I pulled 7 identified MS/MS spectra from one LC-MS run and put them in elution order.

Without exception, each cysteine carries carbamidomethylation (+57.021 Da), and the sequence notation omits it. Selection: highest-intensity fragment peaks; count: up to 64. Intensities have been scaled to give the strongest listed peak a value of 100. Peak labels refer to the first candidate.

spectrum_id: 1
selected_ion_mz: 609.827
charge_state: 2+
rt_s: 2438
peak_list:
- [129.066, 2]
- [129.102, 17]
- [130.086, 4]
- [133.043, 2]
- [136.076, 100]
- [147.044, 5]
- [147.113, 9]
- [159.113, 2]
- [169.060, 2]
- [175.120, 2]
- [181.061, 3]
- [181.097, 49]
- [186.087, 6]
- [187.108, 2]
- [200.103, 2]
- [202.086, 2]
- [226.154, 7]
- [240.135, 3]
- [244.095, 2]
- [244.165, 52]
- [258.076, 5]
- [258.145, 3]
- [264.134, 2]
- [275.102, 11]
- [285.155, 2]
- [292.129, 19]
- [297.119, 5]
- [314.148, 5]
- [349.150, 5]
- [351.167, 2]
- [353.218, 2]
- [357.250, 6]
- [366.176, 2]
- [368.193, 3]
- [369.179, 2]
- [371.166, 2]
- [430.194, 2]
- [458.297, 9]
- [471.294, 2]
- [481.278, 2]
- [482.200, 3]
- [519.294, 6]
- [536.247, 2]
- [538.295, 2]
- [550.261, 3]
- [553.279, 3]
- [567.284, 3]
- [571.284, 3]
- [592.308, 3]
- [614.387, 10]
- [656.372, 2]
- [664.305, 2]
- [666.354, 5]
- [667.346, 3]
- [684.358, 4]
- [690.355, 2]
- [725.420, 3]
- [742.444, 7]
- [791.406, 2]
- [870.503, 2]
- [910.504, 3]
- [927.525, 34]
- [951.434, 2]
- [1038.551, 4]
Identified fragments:
* 147.113 = y1+ +K
* 244.165 = y2+ +P
* 357.250 = y3+ +L
* 458.297 = y4+ +T
* 614.387 = y6+ +GV
* 742.444 = y7+ +Q
* 870.503 = y8+ +Q
* 927.525 = y9+ +G
* 292.129 = b2+ +YQ
* 349.150 = b3+ +G
* 129.102 = y1-H2O+
* 130.086 = y1-NH3+
* 226.154 = y2-H2O+
* 725.420 = y7-NH3+
* 910.504 = y9-NH3+
* 1038.551 = y10-NH3+
* 519.294 = y10-H2O++
* 275.102 = b2-NH3+
* 264.134 = a2+
* 186.087 = int QG
* 240.135 = int GVT-H2O
* 258.145 = int GVT
* 285.155 = int QGV
* 314.148 = int QGQ
* 371.166 = int GQQG
* 136.076 = Y immonium
Candidate peptides:
* YQGQQGVTLPK	firm, 99%
PTMs: none; Molecular formula: C54H87N15O17; Protein: dCTP deaminase (dcd, Q1LJP8)

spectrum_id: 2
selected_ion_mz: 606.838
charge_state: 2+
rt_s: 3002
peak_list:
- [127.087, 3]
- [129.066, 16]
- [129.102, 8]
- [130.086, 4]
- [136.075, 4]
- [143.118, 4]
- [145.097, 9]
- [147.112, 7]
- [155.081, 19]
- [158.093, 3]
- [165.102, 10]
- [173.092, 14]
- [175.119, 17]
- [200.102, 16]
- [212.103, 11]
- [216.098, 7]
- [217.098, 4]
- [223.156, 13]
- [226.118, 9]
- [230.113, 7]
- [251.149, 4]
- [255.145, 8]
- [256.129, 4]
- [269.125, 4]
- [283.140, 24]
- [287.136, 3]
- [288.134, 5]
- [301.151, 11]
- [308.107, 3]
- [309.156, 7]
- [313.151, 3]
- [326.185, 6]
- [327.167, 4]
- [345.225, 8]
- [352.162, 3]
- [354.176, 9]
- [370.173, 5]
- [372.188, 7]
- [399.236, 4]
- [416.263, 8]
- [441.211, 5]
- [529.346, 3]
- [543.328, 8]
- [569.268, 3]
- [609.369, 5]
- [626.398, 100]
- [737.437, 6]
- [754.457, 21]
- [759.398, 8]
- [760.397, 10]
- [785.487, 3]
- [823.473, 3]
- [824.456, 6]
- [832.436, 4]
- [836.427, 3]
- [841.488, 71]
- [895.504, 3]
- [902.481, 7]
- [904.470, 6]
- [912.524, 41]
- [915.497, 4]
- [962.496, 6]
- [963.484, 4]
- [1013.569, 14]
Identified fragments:
* 175.119 = y1+ +R
* 345.225 = y3+ +GL
* 416.263 = y4+ +A
* 529.346 = y5+ +L
* 626.398 = y6+ +P
* 754.457 = y7+ +Q
* 841.488 = y8+ +S
* 912.524 = y9+ +A
* 1013.569 = y10+ +T
* 129.066 = b2+ +AG
* 200.102 = b3+ +A
* 301.151 = b4+ +T
* 372.188 = b5+ +A
* 158.093 = y1-NH3+
* 399.236 = y4-NH3+
* 609.369 = y6-NH3+
* 737.437 = y7-NH3+
* 823.473 = y8-H2O+
* 824.456 = y8-NH3+
* 895.504 = y9-NH3+
* 283.140 = b4-H2O+
* 354.176 = b5-H2O+
* 441.211 = b6-H2O+
* 569.268 = b7-H2O+
* 145.097 = int AT-CO
* 155.081 = int AT-H2O
* 173.092 = int AT
* 212.103 = int GAT-H2O
* 216.098 = int SQ
* 226.118 = int QP
* 230.113 = int GAT
* 269.125 = int ASQ-H2O
* 287.136 = int ASQ
* 313.151 = int SQP
Candidate peptides:
* AGATASQPLAGLR	firm, 99%
PTMs: none; Molecular formula: C51H89N17O17; Protein: Glutamyl-tRNA(Gln) amidotransferase subunit A (gatA, Q1LSE1)

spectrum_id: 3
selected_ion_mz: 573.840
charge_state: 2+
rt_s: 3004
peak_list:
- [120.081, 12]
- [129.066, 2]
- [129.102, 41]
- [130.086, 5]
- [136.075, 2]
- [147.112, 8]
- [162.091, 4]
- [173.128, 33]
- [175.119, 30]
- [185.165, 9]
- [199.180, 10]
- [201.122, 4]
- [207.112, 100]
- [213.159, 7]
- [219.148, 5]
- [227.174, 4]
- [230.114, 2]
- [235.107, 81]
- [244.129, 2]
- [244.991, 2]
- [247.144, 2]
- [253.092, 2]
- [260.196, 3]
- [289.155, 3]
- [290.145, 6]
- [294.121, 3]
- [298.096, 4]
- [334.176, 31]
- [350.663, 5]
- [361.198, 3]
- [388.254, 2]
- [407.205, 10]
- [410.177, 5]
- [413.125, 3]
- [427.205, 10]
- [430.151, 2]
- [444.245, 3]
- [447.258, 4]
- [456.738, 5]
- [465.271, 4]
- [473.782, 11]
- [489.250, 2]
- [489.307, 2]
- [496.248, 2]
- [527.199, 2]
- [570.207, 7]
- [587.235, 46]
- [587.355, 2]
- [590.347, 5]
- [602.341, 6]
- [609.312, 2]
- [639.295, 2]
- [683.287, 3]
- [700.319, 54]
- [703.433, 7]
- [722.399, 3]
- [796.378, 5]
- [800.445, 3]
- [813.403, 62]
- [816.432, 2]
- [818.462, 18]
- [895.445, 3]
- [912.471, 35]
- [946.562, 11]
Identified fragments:
* 147.112 = y1+ +K
* 260.196 = y2+ +L
* 388.254 = y3+ +Q
* 489.307 = y4+ +T
* 590.347 = y5+ +T
* 703.433 = y6+ +L
* 818.462 = y7+ +D
* 946.562 = y8+ +K
* 473.782 = y8++
* 201.122 = b2+ +SI
* 444.245 = b4+ +KD
* 129.102 = y1-H2O+
* 130.086 = y1-NH3+
* 800.445 = y7-H2O+
* 465.271 = y8-NH3++
* 173.128 = a2+
Candidate peptides:
* SIKDLTTQLK	firm, 99%
PTMs: none; Molecular formula: C50H91N13O17; Protein: Periplasmic tricarboxylate binding receptor (TctC) (tctC, Q1LHF5)

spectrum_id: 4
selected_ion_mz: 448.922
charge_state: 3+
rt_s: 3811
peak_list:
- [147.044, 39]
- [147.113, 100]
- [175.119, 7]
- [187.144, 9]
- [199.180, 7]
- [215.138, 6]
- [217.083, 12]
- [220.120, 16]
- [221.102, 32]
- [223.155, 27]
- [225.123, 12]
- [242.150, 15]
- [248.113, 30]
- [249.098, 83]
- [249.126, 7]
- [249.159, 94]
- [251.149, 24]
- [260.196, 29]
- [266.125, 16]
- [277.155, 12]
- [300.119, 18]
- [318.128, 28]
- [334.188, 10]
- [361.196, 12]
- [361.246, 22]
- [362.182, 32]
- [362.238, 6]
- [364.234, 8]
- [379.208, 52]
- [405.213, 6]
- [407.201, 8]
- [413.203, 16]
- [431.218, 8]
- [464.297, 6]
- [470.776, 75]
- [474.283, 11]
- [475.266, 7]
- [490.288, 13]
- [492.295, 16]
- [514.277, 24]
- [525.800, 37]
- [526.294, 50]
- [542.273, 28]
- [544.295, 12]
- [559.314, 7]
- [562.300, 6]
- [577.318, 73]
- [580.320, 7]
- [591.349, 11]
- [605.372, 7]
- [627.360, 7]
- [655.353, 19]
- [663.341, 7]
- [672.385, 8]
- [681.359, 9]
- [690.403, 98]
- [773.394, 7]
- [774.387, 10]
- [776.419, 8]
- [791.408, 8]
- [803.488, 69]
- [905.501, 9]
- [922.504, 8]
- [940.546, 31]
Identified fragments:
* 147.113 = y1+ +K
* 260.196 = y2+ +I
* 361.246 = y3+ +T
* 490.288 = y4+ +E
* 577.318 = y5+ +S
* 690.403 = y6+ +I
* 803.488 = y7+ +I
* 940.546 = y8+ +H
* 470.776 = y8++
* 591.349 = y10++ +LQ
* 277.155 = b2+ +YL
* 405.213 = b3+ +Q
* 542.273 = b4+ +H
* 655.353 = b5+ +I
* 559.314 = y5-H2O+
* 525.800 = y9-H2O++
* 526.294 = y9-NH3++
* 249.159 = a2+
* 514.277 = a4+
* 627.360 = a5+
* 187.144 = int TI-CO
* 215.138 = int TI
* 217.083 = int SE
* 223.155 = int HI-CO
* 242.150 = int LQ
* 251.149 = int HI
* 266.125 = int QH
* 300.119 = int SET-H2O
* 318.128 = int SET
* 364.234 = int HII
* 379.208 = int LQH
* 492.295 = int LQHI
Candidate peptides:
* YLQHIISETIK	firm, 99%
PTMs: none; Molecular formula: C62H101N15O18; Protein: Glucose-1-phosphate thymidylyltransferase (rfbA, Q1LJS0)

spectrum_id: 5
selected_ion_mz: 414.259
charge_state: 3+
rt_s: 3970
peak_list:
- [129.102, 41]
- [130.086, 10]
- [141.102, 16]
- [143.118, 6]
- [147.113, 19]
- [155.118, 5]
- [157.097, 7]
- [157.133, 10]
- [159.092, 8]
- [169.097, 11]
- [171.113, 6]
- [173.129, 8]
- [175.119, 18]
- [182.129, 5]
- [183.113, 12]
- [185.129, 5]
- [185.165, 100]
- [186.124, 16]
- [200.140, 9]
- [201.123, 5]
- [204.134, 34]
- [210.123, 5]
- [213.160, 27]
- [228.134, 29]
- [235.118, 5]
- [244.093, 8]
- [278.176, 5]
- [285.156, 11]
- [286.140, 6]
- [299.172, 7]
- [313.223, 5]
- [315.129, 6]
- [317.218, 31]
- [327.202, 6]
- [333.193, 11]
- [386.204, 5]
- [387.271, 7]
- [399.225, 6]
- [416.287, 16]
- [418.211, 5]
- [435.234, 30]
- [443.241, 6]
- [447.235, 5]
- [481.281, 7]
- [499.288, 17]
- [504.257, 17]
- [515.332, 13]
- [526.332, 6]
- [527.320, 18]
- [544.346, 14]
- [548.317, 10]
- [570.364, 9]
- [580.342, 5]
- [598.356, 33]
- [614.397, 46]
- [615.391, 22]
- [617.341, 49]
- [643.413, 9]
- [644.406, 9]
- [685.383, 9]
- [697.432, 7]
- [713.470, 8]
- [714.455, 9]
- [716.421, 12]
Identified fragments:
* 147.113 = y1+ +K
* 204.134 = y2+ +G
* 317.218 = y3+ +L
* 416.287 = y4+ +V
* 544.346 = y5+ +Q
* 643.413 = y6+ +V
* 200.140 = b2+ +KA
* 313.223 = b3+ +L
* 499.288 = b5+ +EG
* 598.356 = b6+ +V
* 129.102 = y1-H2O+
* 130.086 = y1-NH3+
* 186.124 = y2-H2O+
* 527.320 = y5-NH3+
* 182.129 = b2-H2O+
* 183.113 = b2-NH3+
* 481.281 = b5-H2O+
* 580.342 = b6-H2O+
* 570.364 = a6+
* 286.140 = int EGV
* 327.202 = int VVQ
* 399.225 = int LEGV
Candidate peptides:
* KALEGVVQVLGK	firm, 99%
PTMs: none; Molecular formula: C56H101N15O16; Protein: Peptide chain release factor 2 (prfB, Q1LPK4)

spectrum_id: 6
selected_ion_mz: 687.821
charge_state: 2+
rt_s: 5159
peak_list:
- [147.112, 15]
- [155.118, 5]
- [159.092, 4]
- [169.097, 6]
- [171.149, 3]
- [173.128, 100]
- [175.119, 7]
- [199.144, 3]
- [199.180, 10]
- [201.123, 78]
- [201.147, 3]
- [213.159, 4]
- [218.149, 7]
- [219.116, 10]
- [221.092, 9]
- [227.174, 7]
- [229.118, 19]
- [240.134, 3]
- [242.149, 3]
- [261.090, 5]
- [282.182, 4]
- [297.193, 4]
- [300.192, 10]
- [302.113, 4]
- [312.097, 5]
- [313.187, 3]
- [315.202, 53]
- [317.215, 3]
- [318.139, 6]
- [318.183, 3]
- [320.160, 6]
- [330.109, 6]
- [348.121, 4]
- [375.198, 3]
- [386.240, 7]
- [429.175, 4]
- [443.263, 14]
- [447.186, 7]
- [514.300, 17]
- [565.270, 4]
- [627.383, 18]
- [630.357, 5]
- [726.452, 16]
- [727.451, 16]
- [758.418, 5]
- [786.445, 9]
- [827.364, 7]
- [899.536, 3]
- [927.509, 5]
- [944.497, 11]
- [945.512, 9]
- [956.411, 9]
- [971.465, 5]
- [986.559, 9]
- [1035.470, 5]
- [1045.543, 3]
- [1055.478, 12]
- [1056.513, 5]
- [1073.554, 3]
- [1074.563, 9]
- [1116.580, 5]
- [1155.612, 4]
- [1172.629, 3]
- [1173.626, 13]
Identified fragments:
* 175.119 = y1+ +R
* 565.270 = y4+ +ENF
* 827.364 = y6+ +FD
* 956.411 = y7+ +E
* 1055.478 = y8+ +V
* 221.092 = b2+ +YG
* 320.160 = b3+ +V
Candidate peptides:
* YGVVEFDENFR	good, 90%
PTMs: none; Molecular formula: C63H87N15O20; Protein: Glucose-1-phosphate thymidylyltransferase (rfbA, Q1LJS0)

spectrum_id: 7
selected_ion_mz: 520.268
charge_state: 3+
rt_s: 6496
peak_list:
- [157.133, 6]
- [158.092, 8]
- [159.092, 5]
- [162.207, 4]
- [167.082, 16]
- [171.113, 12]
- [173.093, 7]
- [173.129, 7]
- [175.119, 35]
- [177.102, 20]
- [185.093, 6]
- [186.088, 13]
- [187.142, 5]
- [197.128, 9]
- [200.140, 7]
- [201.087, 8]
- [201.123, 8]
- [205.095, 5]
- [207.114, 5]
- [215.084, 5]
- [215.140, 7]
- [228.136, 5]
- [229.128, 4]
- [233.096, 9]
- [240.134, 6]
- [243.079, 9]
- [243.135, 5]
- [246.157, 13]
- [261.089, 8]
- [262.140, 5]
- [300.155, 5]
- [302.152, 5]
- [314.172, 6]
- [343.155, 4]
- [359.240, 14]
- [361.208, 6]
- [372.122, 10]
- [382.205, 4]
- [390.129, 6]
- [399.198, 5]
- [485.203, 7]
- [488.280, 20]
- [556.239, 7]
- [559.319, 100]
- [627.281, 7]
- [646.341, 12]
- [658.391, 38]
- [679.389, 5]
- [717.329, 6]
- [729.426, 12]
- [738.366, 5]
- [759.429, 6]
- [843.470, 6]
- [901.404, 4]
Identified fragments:
* 175.119 = y1+ +R
* 246.157 = y2+ +A
* 359.240 = y3+ +L
* 488.280 = y4+ +E
* 559.319 = y5+ +A
* 658.391 = y6+ +V
* 729.426 = y7+ +A
* 843.470 = y8+ +N
* 261.089 = b2+ +EM
* 390.129 = b3+ +E
* 901.404 = b9+
* 158.092 = y1-NH3+
* 229.128 = y2-NH3+
* 243.079 = b2-H2O+
* 372.122 = b3-H2O+
* 485.203 = b4-H2O+
* 556.239 = b5-H2O+
* 627.281 = b6-H2O+
* 233.096 = a2+
* 171.113 = int AV
* 173.093 = int AE-CO
* 186.088 = int AN
* 201.087 = int AE
* 215.140 = int EI-CO
* 243.135 = int EI
* 300.155 = int VAE
* 314.172 = int EIA
Candidate peptides:
* EMEIAAANAVAELAR	firm, 99%
PTMs: none; Molecular formula: C65H111N19O23S; Protein: Fused malic enzyme oxidoreductase phosphotransacetylase (maeB1, Q1LIV8)

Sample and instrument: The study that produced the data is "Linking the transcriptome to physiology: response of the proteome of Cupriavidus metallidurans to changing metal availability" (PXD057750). Sample species: Cupriavidus metallidurans CH34. Experimental condition: medium: Tris-buffered mineral salt medium with sodium gluconate. The protease here was trypsin. MS instrument: Orbitrap Exploris 480 | fragmentation: HCD.